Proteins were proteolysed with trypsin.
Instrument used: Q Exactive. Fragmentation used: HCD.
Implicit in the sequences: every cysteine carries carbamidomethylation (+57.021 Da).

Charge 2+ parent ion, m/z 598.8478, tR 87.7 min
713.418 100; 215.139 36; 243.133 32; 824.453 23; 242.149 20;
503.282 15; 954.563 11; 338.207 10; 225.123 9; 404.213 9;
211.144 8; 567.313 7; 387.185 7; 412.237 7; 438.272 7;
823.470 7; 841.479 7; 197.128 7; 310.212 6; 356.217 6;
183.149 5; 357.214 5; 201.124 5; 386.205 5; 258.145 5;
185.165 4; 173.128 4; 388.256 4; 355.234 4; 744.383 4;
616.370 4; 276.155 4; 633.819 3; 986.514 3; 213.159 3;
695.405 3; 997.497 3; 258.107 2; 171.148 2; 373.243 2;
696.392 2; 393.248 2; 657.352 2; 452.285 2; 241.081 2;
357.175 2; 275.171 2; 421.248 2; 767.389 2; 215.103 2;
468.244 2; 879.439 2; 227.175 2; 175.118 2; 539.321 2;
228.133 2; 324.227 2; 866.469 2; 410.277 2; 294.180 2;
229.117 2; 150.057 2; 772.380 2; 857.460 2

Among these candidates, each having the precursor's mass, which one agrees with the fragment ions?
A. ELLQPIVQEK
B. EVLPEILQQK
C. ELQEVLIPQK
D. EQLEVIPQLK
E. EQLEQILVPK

A: ELLQPIVQEK.

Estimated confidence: 99%
What each peak is: [(276.155, "y2+"), (404.213, "y3+"), (503.282, "y4+"), (616.370, "y5+"), (713.418, "y6+"), (357.214, "y6++"), (841.479, "y7+"), (421.248, "y7++"), (954.563, "y8+"), (243.133, "b2+"), (356.217, "b3+"), (258.145, "y2-H2O+"), (386.205, "y3-H2O+"), (387.185, "y3-NH3+"), (695.405, "y6-H2O+"), (696.392, "y6-NH3+"), (823.470, "y7-H2O+"), (824.453, "y7-NH3+"), (412.237, "y7-H2O++"), (225.123, "b2-H2O+"), (338.207, "b3-H2O+"), (215.139, "a2+"), (183.149, "internal PI-CO"), (185.165, "internal IV-CO"), (211.144, "internal PI"), (213.159, "internal IV"), (227.175, "internal LL"), (228.133, "internal VQ"), (242.149, "internal LQ"), (258.107, "internal QE"), (310.212, "internal PIV"), (355.234, "internal LLQ"), (357.175, "internal VQE"), (438.272, "internal QPIV"), (452.285, "internal LLQP"), (567.313, "internal PIVQE")]